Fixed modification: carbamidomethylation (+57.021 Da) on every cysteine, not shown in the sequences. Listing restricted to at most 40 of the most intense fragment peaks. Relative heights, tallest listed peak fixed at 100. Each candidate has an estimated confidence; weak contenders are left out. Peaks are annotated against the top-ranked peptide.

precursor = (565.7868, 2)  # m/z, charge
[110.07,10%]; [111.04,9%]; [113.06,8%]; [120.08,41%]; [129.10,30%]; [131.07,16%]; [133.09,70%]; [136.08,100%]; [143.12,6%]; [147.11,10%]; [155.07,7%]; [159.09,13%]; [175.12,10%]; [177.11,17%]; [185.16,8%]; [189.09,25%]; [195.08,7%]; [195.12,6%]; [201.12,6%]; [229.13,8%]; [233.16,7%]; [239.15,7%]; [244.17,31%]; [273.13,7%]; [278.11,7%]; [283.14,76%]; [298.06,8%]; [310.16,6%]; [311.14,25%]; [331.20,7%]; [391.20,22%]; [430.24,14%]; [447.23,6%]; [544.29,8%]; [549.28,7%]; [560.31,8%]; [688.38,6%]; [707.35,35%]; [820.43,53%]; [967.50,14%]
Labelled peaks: 147.11 = y1 +K, 244.17 = y2 +P, 430.24 = y3 +W, 544.29 = y4 +N, 707.35 = y5 +Y, 820.43 = y6 +I, 967.50 = y7 +F, 311.14 = b2 +YF, 129.10 = y1-H2O, 283.14 = a2, 278.11 = internal YN, 391.20 = internal IYN, 120.08 = immonium F, 136.08 = immonium Y, 159.09 = immonium W
Putative IDs:
1) YFIYNWPK (very strong)
Mods: none | Molecular formula: C59H75N11O12 | Precursor error: -0.5 ppm | Share of listed intensity explained: 63% | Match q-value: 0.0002 | Observed mass: 1129.559 Da | Stretches of unproven order: none

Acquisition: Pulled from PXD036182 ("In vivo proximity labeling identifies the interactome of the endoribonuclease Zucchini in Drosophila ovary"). organism=Drosophila melanogaster. The sample: material: ovary; extract: streptavidin-enriched biotinylated peptides. The digestion used trypsin. Fragmentation: HCD; instrument: Orbitrap Eclipse.